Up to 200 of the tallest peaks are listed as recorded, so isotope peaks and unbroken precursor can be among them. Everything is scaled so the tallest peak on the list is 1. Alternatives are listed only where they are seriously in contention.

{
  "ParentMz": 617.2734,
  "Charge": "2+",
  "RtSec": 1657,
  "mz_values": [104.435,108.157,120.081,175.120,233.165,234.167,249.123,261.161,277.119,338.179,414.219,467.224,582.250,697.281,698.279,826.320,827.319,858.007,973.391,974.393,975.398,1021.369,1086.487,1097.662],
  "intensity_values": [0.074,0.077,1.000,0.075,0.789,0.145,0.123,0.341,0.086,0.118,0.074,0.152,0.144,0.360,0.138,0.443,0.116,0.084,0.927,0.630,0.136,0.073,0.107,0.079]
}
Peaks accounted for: y1 175.120, y2 338.179, y3 467.224, y4 582.250, y5 697.281, y6 826.320, y7 973.391, y8 1086.487, b2 261.161, a2 233.165, int FE-CO 249.123, int FE 277.119, immonium F 120.081, a2 isotope 234.167, y5 isotope 698.279, y6 isotope 827.319, y7 isotope 974.393, y7 2nd isotope 975.398
Candidate: FLFEDDEYR, very strong
Precursor error: -2.2 ppm
Backbone bonds with an ion: 8 of 8
Observed mass: 1232.532 Da

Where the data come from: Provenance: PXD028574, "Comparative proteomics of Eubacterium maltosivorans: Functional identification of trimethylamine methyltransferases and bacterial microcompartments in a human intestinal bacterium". The specimen is from Eubacterium maltosivorans. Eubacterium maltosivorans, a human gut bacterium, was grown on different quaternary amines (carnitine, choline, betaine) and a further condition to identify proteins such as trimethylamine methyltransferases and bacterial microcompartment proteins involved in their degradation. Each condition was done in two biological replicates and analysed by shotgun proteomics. Experimental condition: material: cells; medium: basal medium with 2.5 g/L peptone and 2.5 g/L yeast extract; treatment: betaine; dose: 20 mM; time: late exponential phase. Peptides were produced with trypsin as the protease. The measurements used Orbitrap Exploris 480 as the mass spectrometer and HCD for fragmentation.